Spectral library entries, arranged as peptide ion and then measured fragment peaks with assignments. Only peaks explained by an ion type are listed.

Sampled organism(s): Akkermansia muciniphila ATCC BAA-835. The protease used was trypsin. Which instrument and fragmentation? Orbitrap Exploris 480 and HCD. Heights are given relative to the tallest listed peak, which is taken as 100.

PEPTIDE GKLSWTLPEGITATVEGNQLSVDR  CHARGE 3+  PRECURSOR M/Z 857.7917
159.092 9 immonium W
173.092 5 int(TA)
173.129 7 int(LS-CO)
175.119 15 y(1)
186.124 10 b(2)
201.123 8 int(LS)
227.102 8 int(PE)
284.124 14 int(PEG)
290.146 13 y(2)
369.214 10 b(4)-NH3
389.215 10 y(3)
397.210 14 int(LPEG)
476.247 36 y(4)
498.257 8 b(9)-NH3++
569.290 7 int(PEGITA)
572.314 8 b(5)
589.330 25 y(5)
633.348 5 b(12)-H2O++
642.350 6 b(12)++
655.354 6 b(6)-H2O
673.366 11 b(6)
717.392 8 y(6)
719.389 8 b(14)-H2O++
719.891 8 b(14)-NH3++
728.390 6 b(14)++
768.442 12 b(7)-H2O
769.427 7 b(7)-NH3
786.451 32 b(7)
831.430 17 y(7)
871.434 5 y(8)-NH3
884.450 6 y(17)-H2O++
888.454 79 y(8)
999.483 8 y(9)-H2O
1000.467 9 y(9)-NH3
1012.554 7 b(9)
1017.496 100 y(9)
1069.571 15 b(10)
1116.563 34 y(10)
1182.657 17 b(11)
1217.615 27 y(11)
1283.695 6 b(12)
1288.645 12 y(12)
1354.736 7 b(13)
1389.693 9 y(13)
1437.776 5 b(14)-H2O
Conf.: high, 90%